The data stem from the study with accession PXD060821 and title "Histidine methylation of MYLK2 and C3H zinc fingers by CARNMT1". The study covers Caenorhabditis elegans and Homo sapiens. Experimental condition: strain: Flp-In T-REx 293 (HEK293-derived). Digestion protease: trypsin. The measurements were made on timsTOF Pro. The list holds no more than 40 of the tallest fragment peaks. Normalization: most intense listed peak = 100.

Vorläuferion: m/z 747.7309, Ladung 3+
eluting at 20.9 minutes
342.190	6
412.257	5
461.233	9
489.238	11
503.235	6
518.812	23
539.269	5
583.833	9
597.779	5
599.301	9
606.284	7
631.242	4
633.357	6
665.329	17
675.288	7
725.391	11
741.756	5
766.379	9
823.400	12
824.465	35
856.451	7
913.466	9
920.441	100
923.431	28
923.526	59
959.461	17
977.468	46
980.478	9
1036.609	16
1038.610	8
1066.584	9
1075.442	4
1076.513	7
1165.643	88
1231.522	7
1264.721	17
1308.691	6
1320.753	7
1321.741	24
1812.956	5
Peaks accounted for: 920.441 = y_9, 1165.643 = b_11, 923.526 = b_9, 977.468 = y_10, 824.465 = b_8, 1321.741 = b_13, 518.812 = b_10++, 1264.721 = b_12, 959.461 = y_10-H2O, 665.329 = y_6, 1036.609 = b_10, 823.400 = y_8, 489.238 = y_10++, 725.391 = b_7, 766.379 = y_7, 913.466 = y_10-CH4SO, 856.451 = y_9-CH4SO
Likeliest peptide: AALRPTDVVLEVGPGTGNM[+15.9949]TVK (0.90)
Chemical formula: C96H165N27O32S | Mass error: -5.6 ppm | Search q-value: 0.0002 | From protein: Dimethyladenosine transferase (DIMT1, Q9UNQ2) | Protein positions: 52-73 | Measured neutral mass: 2240.171 Da | Order not fixed by the main ion series: A1-D7, G17-K22